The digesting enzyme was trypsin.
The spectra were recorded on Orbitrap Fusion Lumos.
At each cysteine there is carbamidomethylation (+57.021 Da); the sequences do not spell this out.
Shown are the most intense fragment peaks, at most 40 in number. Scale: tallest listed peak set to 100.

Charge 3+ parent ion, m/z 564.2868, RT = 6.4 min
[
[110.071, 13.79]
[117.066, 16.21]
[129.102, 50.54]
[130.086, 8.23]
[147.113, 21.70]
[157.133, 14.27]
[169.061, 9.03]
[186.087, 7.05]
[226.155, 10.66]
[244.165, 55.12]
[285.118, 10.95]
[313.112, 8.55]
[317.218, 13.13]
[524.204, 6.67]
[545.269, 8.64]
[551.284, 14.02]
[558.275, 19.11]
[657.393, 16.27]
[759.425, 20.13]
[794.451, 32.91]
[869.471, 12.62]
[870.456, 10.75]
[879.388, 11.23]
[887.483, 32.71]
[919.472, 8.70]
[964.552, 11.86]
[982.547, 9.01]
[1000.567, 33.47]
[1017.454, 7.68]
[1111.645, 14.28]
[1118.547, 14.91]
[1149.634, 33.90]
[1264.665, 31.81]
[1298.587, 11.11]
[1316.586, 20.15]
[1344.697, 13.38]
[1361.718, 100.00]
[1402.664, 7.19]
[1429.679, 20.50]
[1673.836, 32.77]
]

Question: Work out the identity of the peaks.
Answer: 147.113 (y1), 244.165 (y2), 657.393 (y6), 794.451 (y7), 964.552 (y9), 1149.634 (y11), 1264.665 (y12), 1361.718 (y13), 186.087 (b2), 129.102 (y1-H2O), 130.086 (y1-NH3), 226.155 (y2-H2O), 1344.697 (y13-NH3), 169.061 (b2-NH3), 313.112 (b4-NH3), 524.204 (b6-H2O), 879.388 (b10-H2O), 1316.586 (b14-H2O), 1429.679 (b15-H2O), 110.071 (immonium H)

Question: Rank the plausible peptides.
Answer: QGGSPDGQGLHVSNLPK
Confidence: almost certain, 99%
Not ruled out: -